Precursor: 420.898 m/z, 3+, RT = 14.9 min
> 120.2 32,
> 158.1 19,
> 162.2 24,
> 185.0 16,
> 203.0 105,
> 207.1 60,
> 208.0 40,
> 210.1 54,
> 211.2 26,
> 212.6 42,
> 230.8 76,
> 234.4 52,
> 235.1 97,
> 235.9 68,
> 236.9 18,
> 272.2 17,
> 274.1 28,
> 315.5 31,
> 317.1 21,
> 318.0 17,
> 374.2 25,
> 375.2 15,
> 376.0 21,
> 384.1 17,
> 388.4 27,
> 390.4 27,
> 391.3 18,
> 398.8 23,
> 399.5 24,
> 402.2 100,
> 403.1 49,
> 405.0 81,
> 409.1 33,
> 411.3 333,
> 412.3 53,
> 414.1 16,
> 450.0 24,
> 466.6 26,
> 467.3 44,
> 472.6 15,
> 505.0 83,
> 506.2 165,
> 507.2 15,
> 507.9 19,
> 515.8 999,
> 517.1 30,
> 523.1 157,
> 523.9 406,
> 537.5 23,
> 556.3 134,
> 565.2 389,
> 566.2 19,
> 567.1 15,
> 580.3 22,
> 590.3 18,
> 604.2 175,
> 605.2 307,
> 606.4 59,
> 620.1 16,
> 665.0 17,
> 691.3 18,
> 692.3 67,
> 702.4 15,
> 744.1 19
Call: MVTNAIEKAQR
Match probability: 60%
Competing matches: other, probability 40%
Measured neutral mass: 1259.672 Da
Explained peaks: 203.0 = a2, 374.2 = y3, 515.8 = y9(2+), 517.1 = b5, 556.3 = y10-H2O(2+), 565.2 = y10(2+)

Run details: Digestion protease: trypsin. Run on LTQ Orbitrap, fragmented with CID. Fragments were measured at unit resolution, so match them within 0.5 m/z.